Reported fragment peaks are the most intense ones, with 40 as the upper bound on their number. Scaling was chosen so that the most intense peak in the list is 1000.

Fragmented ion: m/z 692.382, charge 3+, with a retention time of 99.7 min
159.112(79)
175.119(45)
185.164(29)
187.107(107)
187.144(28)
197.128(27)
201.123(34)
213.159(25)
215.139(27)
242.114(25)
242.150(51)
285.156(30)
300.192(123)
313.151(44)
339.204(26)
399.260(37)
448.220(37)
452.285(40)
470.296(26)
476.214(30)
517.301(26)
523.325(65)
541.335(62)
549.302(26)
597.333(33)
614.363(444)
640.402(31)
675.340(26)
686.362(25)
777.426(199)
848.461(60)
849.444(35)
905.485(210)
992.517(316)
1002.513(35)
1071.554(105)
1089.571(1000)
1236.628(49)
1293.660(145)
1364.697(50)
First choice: SVLVAAVAAGFPSGAYPLQTR
Chance of being right: 99%
Elemental formula: C95H151N25O27 | Calculated mass: 2074.1211 Da | Neutral mass: 2074.124 Da | Order not fixed by the main ion series: S1-V2, P17-T20
Peak identities: 1089.57 = y10, 614.36 = y5, 992.52 = y9, 905.49 = y8, 777.43 = y6, 1293.66 = y12, 300.19 = b3, 187.11 = b2, 1071.55 = y10-H2O, 159.11 = a2, 523.33 = b6-H2O, 541.34 = b6, 848.46 = y7, 242.15 = int(LQ), 1364.70 = y13, 1236.63 = y11, 175.12 = y1, 313.15 = int(PSGA), 452.29 = b5-H2O, 399.26 = b4, 597.33 = y5-NH3, 640.40 = b7, 476.21 = int(PSGAY), 185.16 = int(VL-CO), 339.20 = int(PLQ), 470.30 = b5, 242.11 = int(PSG), 213.16 = int(VL)

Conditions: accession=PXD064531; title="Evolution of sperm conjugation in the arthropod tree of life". Sample conditions: organism: Cuerna striata; material: spermatostyles (pooled from several males); extract: SDS-PAGE gel slice, in-gel tryptic digest; fraction: gel slice 3. The proteins underwent trypsin digestion. Instrument | Orbitrap Fusion Lumos.